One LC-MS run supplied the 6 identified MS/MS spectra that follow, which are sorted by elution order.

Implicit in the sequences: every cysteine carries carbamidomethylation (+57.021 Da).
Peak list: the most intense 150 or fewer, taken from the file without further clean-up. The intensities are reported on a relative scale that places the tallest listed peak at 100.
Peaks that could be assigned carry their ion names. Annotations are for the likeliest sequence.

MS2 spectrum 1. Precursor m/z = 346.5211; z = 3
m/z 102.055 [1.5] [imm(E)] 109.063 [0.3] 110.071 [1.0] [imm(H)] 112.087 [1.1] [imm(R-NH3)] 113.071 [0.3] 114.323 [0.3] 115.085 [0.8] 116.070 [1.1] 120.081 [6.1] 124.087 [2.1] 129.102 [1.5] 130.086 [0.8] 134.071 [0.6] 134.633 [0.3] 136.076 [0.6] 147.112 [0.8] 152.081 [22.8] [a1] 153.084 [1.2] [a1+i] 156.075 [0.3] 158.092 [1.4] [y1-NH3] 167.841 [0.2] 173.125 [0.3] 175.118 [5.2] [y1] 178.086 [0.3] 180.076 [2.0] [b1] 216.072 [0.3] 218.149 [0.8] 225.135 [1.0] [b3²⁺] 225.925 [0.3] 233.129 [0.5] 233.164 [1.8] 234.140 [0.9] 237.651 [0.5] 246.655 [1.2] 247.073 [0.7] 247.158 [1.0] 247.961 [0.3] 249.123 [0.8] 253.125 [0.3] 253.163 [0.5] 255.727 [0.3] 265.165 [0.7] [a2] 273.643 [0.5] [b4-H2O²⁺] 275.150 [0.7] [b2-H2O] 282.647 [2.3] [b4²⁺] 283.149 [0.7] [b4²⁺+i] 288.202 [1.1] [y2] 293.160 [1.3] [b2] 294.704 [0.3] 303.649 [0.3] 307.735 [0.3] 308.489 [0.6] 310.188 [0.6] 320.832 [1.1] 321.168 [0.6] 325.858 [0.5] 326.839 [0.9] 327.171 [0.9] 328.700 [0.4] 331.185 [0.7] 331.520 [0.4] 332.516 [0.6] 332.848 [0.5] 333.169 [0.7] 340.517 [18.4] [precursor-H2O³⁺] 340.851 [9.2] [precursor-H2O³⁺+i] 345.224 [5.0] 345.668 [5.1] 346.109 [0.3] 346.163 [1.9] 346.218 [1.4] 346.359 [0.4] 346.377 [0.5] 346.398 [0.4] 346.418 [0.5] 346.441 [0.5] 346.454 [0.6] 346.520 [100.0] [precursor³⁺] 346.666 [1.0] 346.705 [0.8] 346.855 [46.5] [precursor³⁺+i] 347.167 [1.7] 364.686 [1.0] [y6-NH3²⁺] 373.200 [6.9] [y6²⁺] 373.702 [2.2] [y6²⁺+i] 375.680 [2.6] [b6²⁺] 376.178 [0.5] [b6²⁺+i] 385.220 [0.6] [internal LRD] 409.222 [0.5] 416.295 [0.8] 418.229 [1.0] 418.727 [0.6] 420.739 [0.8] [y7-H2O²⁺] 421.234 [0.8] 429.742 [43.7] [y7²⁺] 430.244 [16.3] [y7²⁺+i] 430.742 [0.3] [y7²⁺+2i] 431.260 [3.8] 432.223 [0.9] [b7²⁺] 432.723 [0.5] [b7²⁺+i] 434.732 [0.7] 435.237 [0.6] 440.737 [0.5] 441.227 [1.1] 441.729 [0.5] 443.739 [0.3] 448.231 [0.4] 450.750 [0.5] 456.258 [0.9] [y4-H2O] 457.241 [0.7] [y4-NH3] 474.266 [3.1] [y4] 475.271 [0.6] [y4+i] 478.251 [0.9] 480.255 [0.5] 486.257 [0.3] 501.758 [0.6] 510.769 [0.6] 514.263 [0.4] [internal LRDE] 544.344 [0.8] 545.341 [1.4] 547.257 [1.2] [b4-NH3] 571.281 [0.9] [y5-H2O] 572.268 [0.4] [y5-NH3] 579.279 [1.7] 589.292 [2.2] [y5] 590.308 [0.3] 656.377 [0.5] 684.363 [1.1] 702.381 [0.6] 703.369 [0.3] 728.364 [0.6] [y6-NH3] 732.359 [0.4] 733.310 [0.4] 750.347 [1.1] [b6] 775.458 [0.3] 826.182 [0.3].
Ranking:
- [Acetyl]-HLRDEGLR (0.99)
Formula: C43H72N16O14
Protein's organism: Homo sapiens

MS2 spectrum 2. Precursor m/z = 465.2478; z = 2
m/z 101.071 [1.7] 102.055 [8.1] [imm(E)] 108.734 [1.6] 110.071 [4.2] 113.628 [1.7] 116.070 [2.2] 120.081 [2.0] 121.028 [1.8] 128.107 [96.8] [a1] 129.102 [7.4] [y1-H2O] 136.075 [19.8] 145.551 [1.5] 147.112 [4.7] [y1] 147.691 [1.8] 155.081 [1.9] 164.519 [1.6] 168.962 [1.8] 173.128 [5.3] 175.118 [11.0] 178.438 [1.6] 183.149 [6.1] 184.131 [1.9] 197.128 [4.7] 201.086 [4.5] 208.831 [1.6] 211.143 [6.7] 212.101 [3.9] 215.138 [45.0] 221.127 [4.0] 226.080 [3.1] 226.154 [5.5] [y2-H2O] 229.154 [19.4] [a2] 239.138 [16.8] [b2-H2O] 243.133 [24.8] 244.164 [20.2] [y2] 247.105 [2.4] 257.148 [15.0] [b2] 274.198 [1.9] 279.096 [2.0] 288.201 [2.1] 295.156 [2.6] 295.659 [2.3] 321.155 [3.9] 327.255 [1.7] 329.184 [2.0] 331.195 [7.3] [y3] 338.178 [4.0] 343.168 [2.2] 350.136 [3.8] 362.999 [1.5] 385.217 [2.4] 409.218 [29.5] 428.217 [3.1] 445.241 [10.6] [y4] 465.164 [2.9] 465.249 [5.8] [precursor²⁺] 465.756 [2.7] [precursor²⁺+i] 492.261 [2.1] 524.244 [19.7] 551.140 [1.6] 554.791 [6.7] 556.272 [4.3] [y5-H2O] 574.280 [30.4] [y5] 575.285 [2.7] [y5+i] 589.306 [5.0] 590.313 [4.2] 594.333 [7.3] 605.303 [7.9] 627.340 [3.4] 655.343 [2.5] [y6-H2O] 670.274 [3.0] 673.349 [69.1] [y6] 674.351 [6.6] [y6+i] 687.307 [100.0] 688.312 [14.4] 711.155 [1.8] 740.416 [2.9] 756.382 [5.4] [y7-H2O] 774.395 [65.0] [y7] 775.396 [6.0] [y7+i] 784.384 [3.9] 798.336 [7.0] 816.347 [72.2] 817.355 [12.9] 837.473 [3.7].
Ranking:
- [Acetyl]-LTVENSPK (0.90)
Formula: C40H68N10O15
Protein's organism: Homo sapiens

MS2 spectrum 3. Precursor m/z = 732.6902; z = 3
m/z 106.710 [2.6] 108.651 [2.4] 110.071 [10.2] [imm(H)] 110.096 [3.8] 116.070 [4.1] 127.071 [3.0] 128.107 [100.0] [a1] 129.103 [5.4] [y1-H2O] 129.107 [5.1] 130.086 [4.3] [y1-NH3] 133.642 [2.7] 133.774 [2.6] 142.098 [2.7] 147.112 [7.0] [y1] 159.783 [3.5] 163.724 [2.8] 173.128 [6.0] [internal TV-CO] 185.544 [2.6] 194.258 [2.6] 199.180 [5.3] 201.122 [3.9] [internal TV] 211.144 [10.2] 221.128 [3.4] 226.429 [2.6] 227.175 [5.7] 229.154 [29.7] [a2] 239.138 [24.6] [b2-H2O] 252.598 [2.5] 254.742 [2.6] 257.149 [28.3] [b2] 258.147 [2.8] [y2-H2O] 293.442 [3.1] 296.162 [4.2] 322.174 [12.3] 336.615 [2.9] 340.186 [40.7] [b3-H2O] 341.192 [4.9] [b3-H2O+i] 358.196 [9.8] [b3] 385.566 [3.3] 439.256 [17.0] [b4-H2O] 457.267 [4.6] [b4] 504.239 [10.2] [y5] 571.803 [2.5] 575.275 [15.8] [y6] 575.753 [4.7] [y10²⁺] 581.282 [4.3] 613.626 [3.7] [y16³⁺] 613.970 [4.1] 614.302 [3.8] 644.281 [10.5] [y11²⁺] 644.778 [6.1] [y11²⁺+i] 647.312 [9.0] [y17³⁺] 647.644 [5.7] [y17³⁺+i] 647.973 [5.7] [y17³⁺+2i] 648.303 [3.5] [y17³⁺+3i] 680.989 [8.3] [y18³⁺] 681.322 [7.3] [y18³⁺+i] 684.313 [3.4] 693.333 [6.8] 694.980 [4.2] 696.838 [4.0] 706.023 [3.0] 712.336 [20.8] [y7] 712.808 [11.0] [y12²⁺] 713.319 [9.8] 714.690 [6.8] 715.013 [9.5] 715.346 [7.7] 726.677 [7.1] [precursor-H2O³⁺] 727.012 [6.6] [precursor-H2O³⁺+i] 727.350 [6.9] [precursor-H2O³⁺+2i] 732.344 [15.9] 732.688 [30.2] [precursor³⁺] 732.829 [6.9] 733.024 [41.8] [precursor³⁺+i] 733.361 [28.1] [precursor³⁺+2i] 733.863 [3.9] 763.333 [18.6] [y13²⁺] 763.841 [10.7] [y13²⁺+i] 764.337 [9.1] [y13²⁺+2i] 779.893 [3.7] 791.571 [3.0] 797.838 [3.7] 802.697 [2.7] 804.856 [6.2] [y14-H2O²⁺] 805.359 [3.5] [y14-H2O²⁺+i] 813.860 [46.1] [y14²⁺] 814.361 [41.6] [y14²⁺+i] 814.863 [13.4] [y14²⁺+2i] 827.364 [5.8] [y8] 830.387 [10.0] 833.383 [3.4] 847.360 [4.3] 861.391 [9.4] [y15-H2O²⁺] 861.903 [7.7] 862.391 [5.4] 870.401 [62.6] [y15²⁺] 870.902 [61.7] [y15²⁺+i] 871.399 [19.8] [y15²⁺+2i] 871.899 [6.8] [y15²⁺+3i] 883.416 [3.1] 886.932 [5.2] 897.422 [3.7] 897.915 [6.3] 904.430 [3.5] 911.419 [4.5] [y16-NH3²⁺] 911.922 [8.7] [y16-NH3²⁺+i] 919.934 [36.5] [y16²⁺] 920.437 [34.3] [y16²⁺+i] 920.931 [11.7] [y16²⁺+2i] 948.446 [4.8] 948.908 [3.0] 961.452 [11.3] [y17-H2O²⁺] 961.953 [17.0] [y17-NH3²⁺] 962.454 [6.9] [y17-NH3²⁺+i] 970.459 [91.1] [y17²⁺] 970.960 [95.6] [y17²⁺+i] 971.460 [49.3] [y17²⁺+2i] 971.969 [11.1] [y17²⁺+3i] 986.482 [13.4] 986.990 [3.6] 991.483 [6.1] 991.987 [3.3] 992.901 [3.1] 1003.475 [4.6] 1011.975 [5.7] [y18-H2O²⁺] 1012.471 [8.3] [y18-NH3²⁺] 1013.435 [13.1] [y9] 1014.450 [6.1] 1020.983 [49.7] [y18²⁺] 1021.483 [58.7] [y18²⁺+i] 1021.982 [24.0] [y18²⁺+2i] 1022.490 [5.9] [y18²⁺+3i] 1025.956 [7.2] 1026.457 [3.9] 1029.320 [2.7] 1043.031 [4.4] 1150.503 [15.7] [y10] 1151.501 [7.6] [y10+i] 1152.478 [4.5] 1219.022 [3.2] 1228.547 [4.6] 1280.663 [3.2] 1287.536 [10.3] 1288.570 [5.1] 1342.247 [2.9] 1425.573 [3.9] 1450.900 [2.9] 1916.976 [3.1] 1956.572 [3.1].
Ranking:
- [Acetyl]-LTTVLTTHHHWDHAGGNEK (0.99)
Formula: C96H142N30O30
Protein's organism: Homo sapiens

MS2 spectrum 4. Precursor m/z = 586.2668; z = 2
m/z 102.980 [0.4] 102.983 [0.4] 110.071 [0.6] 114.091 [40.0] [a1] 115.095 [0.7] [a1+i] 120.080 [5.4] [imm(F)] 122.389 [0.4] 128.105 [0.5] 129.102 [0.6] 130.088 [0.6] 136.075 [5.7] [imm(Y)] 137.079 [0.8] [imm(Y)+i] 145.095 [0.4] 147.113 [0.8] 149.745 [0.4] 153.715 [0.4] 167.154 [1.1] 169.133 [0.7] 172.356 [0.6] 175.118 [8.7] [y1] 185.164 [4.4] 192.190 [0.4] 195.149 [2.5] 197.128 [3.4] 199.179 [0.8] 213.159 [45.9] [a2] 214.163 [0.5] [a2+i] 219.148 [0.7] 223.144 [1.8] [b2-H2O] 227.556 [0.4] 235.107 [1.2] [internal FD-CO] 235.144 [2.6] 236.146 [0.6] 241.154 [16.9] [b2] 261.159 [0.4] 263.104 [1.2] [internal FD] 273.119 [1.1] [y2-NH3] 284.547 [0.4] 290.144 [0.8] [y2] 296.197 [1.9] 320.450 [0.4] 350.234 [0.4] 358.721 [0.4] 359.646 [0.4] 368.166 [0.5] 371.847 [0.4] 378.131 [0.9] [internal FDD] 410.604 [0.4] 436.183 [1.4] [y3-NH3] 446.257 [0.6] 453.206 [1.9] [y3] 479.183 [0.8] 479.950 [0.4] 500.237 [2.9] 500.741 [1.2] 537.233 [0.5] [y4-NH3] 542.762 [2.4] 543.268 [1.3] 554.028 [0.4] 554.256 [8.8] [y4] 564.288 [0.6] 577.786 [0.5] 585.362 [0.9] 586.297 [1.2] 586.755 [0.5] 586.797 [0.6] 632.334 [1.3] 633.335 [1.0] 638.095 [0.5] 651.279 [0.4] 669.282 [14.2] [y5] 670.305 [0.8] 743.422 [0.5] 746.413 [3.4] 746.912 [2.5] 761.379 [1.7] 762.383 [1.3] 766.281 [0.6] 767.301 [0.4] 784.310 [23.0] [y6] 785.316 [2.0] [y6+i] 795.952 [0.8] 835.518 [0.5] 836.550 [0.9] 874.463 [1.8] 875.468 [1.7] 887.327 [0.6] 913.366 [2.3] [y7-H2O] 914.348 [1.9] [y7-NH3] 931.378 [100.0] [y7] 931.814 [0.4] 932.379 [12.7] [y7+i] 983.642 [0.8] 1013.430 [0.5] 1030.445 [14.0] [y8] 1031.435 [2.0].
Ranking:
- [Acetyl]-VVFDDTYDR (0.99)
Formula: C52H74N12O19
Protein's organism: Homo sapiens

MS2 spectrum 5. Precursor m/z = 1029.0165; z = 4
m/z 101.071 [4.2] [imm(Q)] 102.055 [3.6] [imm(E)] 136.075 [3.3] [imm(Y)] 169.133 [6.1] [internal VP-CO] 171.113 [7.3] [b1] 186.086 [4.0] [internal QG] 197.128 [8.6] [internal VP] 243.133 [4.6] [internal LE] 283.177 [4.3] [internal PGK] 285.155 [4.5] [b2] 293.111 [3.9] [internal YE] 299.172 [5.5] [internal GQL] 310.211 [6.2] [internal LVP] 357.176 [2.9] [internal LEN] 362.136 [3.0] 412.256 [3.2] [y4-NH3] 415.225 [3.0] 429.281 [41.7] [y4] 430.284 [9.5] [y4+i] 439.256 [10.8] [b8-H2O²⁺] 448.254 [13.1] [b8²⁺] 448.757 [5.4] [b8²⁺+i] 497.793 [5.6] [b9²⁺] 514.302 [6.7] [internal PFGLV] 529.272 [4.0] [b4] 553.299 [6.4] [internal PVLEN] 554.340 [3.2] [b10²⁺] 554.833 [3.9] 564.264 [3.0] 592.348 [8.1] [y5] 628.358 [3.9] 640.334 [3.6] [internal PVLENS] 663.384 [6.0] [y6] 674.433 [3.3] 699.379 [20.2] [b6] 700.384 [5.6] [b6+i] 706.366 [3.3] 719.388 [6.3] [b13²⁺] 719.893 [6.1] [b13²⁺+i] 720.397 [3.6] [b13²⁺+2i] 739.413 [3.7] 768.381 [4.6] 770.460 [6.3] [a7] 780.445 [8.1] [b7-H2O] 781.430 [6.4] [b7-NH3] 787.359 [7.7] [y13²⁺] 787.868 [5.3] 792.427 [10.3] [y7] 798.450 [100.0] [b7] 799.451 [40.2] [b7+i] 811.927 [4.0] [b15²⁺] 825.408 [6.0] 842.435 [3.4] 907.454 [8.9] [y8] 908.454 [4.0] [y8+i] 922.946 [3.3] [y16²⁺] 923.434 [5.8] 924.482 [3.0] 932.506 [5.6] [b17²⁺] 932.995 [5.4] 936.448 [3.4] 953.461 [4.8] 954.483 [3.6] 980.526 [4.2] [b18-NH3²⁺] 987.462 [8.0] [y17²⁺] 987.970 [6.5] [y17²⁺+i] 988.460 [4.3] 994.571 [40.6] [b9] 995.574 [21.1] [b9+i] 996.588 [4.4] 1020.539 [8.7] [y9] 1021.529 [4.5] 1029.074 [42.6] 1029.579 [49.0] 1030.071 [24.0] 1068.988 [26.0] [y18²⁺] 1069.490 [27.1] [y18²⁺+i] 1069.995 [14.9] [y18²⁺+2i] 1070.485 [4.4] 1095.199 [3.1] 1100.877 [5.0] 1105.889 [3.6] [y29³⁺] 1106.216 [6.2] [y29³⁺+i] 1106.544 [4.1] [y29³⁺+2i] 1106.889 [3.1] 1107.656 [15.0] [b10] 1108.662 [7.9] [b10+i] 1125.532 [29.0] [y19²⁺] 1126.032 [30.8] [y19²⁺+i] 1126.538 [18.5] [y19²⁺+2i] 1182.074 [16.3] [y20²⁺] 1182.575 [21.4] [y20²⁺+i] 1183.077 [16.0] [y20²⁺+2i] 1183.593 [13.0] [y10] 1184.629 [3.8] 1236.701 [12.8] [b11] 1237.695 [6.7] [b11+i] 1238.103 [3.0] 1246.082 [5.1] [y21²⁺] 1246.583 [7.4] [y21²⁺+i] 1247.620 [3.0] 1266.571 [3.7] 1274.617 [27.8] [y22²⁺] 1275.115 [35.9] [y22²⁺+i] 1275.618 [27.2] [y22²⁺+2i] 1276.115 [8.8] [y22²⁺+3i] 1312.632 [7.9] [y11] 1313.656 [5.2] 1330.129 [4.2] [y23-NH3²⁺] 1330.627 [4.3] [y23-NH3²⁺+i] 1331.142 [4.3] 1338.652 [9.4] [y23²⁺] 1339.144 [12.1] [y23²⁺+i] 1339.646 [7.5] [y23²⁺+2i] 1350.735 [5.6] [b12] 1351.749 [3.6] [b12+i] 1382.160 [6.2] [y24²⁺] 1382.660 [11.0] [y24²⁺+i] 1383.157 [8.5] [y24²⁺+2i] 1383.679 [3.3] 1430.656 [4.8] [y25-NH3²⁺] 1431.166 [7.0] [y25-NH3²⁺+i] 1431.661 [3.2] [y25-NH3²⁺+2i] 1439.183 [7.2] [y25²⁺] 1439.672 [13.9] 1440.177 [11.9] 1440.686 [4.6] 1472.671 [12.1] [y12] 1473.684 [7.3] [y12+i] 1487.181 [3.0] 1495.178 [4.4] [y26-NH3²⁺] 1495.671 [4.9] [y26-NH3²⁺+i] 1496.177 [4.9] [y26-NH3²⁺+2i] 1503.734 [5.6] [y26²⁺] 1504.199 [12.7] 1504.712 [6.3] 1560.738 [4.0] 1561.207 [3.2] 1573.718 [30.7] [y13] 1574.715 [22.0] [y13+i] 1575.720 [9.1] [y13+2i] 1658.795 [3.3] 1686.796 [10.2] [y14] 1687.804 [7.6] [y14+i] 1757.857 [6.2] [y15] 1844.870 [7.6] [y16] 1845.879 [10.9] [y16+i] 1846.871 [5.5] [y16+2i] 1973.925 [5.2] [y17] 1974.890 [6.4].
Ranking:
- [Acetyl]-KNPFGLVPVLENSQGQLIYESAITCEYLDEAYPGKK (0.99)
Formula: C186H286N44O59S
Protein's organism: Homo sapiens

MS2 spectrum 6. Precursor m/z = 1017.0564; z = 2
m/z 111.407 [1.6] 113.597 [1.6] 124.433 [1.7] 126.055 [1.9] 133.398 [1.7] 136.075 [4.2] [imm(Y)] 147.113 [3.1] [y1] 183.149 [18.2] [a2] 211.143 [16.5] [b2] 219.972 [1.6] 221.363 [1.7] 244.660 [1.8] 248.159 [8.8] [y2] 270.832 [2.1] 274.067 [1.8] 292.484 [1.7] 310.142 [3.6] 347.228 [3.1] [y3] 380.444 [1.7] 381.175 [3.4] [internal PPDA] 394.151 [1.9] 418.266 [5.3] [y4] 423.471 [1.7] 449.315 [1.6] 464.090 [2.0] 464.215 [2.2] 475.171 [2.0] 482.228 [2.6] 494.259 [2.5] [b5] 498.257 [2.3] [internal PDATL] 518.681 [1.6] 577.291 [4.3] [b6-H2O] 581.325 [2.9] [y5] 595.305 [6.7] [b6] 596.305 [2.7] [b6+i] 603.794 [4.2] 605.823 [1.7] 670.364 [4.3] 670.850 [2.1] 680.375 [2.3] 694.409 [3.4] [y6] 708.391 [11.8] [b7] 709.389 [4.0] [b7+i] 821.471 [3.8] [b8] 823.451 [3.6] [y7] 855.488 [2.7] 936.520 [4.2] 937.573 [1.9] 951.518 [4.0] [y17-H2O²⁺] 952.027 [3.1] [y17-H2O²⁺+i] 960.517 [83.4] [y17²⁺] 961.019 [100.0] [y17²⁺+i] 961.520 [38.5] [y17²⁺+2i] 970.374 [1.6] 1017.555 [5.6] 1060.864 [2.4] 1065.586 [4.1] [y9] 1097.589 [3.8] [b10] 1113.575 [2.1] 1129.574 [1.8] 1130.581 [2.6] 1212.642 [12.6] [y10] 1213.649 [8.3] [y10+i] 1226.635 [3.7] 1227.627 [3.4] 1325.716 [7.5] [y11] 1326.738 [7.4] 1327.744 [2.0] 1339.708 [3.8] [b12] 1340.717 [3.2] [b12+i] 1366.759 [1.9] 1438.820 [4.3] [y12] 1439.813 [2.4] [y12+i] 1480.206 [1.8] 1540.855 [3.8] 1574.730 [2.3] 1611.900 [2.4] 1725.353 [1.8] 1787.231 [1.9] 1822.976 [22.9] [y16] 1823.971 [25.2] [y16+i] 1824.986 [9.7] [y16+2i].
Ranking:
- IPPDATLIFEIELYAVTK (0.90)
Formula: C97H153N19O28
Protein's organism: Homo sapiens

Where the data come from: The material is from Homo sapiens. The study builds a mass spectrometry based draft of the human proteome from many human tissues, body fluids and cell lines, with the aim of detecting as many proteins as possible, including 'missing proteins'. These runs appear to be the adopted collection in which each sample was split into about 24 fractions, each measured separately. The digestion used trypsin. How were the ions fragmented? By HCD.